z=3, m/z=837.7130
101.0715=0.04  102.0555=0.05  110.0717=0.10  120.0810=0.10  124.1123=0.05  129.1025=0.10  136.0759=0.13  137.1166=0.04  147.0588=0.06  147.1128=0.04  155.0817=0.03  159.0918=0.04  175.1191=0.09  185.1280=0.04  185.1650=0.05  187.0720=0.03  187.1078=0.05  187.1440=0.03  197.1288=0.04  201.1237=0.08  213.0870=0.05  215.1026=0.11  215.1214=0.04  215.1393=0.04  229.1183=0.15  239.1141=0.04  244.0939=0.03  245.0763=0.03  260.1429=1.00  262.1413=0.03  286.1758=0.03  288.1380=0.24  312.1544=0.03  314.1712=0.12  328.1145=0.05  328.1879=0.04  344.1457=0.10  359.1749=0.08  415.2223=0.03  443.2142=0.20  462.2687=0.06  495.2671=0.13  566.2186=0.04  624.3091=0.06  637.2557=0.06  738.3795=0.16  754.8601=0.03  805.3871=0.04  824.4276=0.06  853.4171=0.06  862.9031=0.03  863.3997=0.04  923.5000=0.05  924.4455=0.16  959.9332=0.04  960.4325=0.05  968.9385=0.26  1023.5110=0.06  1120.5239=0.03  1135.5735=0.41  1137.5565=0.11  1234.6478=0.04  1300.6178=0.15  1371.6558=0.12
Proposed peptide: [Carbamyl]-MIATDPDDTHAYNVADFESLSR (0.99)
Monoisotopic mass: 2510.1020 Da; Precursor error: +6.0 ppm; Cleavages seen: 14 of 21; Protein match: Collagen alpha-1(XII) chain (COL12A1, Q99715); Protein positions: 1345-1366; Organism: Homo sapiens; Residues whose order the peaks leave open: M1-I2, T4-D5, P6-D7, A15-D16, F17-E18, S19-S21
Labelled peaks:
  175.1191 y1
  462.2687 y4
  738.3795 y6
  924.4455 y8
  1023.5110 y9
  1137.5565 y10
  1300.6178 y11
  1371.6558 y12
  754.8601 y13²⁺
  805.3871 y14²⁺
  862.9031 y15²⁺
  968.9385 y17²⁺
  288.1380 b2
  359.1749 b3
  1120.5239 y10-NH3
  959.9332 y17-H2O²⁺
  960.4325 y17-NH3²⁺
  147.0588 a1
  260.1429 a2
  185.1280 internal IA
  187.0720 internal AD
  201.1237 internal SL
  213.0870 internal DP
  239.1141 internal TH
  286.1758 internal IAT
  328.1145 internal DPD
  566.2186 internal PDDTH
  637.2557 internal PDDTHA
  102.0555 immonium E
  110.0717 immonium H
  120.0810 immonium F
  136.0759 immonium Y
  863.3997 y15²⁺ 13C

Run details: The sample is from Homo sapiens. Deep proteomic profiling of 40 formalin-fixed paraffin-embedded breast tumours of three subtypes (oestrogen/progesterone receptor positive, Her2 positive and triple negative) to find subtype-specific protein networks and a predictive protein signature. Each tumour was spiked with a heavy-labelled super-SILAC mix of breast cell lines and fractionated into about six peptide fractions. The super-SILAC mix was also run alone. Enzyme used for proteolysis: trypsin. Tandem mass spectra were obtained by HCD.